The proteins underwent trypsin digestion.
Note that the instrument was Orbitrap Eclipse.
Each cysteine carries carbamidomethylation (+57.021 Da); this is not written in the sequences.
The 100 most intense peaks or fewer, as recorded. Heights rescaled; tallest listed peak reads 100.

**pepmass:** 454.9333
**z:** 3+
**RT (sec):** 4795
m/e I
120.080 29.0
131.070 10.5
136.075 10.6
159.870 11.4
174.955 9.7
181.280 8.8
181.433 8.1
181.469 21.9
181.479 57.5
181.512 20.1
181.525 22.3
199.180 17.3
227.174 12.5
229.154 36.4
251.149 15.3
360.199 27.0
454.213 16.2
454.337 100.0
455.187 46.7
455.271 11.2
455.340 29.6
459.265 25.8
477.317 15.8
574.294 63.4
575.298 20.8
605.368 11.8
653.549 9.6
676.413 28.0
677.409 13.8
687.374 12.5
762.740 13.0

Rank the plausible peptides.
IHLLQALDVANR, near certain

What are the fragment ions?
y5 (574.294) | b6 (676.413) | y3 (360.199) | y4 (459.265) | y5 13C (575.298) | internal-LL-CO (199.180) | b4 (477.317) | b2 (251.149) | y6 (687.374) | internal-LL (227.174) | b5 (605.368)

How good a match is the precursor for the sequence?
m/z calculated: 454.9333. Resulting error: +0.1 ppm.

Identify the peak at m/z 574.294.
mz=574.294; ion=y5; description=the last 5 residues (DVANR), charge 1+